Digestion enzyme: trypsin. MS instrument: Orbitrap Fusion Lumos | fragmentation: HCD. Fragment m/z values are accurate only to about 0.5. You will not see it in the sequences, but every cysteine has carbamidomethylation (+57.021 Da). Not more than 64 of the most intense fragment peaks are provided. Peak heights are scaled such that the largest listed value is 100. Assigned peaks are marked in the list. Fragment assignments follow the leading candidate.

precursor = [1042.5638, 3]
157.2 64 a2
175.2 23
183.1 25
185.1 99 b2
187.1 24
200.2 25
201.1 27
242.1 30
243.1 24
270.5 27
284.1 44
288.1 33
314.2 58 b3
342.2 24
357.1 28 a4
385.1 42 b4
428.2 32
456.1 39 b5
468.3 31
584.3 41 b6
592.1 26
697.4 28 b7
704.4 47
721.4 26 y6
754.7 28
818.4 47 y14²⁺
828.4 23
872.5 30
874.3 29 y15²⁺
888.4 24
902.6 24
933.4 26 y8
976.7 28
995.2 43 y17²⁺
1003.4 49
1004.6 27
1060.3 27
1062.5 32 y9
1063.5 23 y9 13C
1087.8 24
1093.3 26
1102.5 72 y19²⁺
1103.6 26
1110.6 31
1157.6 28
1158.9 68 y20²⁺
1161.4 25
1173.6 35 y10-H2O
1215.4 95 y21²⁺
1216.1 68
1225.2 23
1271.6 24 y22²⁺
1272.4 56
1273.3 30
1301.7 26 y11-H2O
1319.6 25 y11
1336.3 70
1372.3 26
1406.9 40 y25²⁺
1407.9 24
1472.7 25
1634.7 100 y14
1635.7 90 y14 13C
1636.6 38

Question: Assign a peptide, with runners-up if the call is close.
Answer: ALEAAQIIIDVLQLPMSKEELVEESQTK [0.99]

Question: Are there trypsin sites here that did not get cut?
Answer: Yes, 1: after K18.

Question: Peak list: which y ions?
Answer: y6, y8, y9, y11, y14, y15, y17, y19, y20, y21, y22 and y25.